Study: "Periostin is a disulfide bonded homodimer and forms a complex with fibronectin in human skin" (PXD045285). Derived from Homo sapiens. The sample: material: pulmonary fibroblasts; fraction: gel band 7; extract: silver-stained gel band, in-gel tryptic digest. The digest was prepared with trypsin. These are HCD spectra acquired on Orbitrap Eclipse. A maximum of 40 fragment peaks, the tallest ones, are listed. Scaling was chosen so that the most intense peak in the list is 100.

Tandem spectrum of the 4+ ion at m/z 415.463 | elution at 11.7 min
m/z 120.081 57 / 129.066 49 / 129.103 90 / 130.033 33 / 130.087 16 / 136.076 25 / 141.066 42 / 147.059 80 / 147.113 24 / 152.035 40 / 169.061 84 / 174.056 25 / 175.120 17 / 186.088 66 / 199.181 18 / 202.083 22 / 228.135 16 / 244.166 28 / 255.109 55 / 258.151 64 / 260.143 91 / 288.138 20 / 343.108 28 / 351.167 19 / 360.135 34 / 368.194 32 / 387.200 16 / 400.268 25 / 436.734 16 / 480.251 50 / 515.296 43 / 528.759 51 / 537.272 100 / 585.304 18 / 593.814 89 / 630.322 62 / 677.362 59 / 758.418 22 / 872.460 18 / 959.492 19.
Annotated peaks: 147.113 y1, 244.166 y2, 400.268 y3, 515.296 y4, 258.151 y4 2+, 630.322 y5, 758.418 y6, 872.460 y7, 436.734 y7 2+, 959.492 y8, 480.251 y8 2+, 537.272 y9 2+, 593.814 y10 2+, 186.088 b2, 360.135 b3, 129.103 y1-H2O, 130.087 y1-NH3, 528.759 y9-NH3 2+, 585.304 y10-NH3 2+, 169.061 b2-NH3, 343.108 b3-NH3, 202.083 NS internal, 228.135 IN internal, 260.143 C(+71.04)I-CO internal, 288.138 C(+71.04)I internal
Shortlist: {"GQC(+71.04)IINSNKDDRPK": "90%"}
Mods: propionamide on C3 | Bond coverage: 12 of 13 | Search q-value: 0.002 | From protein: Afamin (AFM, P43652) | Observed mass: 1657.823 Da | Order not shown by the fragments: G1-Q2